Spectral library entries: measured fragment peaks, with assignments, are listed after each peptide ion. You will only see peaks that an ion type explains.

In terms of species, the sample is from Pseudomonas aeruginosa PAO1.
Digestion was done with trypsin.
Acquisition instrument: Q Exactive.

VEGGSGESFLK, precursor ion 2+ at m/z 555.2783
84.05	9	immonium E-H2O
84.08	8	immonium K-NH3
86.10	19	immonium L/I
101.11	2	immonium K
102.06	20	immonium E
120.08	4	immonium F
129.10	20	y_1-H2O
130.09	11	y_1-NH3
147.11	25	y_1
169.06	2	EG-H2O internal
187.07	3	EG internal
201.12	100	a_2
229.12	51	b_2
260.20	9	y_2
403.70	3	y_8-H2O++
407.26	8	y_3
494.30	12	y_4
546.28	10	prec-H2O++
546.77	4	prec-NH3++
680.35	14	y_6
767.39	9	y_7
824.42	8	y_8
863.42	4	y_9-H2O
881.44	93	y_9
992.47	9	y_10-H2O
1010.48	19	y_10
Confidence: 0.99

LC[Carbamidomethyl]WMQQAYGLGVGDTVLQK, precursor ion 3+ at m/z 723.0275
157.10	4	GV internal
159.09	5	immonium W
171.11	7	GL internal
201.12	4	TV internal
221.09	4	YG internal
228.13	7	GLG internal
235.11	3	AY internal
242.15	11	LQ internal
246.13	4	a_2
257.12	4	QQ internal
257.16	9	y_2-H2O
258.14	13	y_2-NH3
274.12	19	b_2
275.17	14	y_2
292.13	5	AYG internal
319.12	3	C[Carbamidomethyl]W-CO internal
328.16	3	QQA internal
347.12	5	C[Carbamidomethyl]W internal
373.17	10	VGDT internal
388.25	28	y_3
446.18	6	WMQ internal
460.20	22	b_3
487.32	8	y_4
574.24	4	WMQQ internal
588.37	18	y_5
591.24	10	b_4
606.21	4	C[Carbamidomethyl]WMQ internal
703.40	14	y_6
719.30	12	b_5
742.41	4	y_7-H2O
760.42	100	y_7
847.35	12	b_6
859.49	21	y_8
898.50	5	y_9-H2O
899.48	6	y_9-NH3
901.36	5	b_7-NH3
916.50	96	y_9
1081.45	4	b_8
1086.60	42	y_11
1121.44	5	b_9-NH3
1138.48	20	b_9
1249.68	9	y_12
1308.58	3	b_11
Confidence: 0.99

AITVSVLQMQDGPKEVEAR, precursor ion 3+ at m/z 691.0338
157.13	68	a_2
158.09	28	y_1-NH3
175.12	40	y_1
185.13	39	b_2
246.16	33	y_2
268.17	39	b_3-H2O
286.18	29	b_3
367.24	20	b_4-H2O
685.82	20	y_12-NH3++
694.34	21	y_12++
750.88	67	y_13++
800.41	27	y_14++
843.93	100	y_15++
885.48	59	y_8
893.46	37	y_16++
943.98	48	y_17++
1000.51	33	y_9
1128.57	28	y_10
1259.61	23	y_11
Confidence: 0.99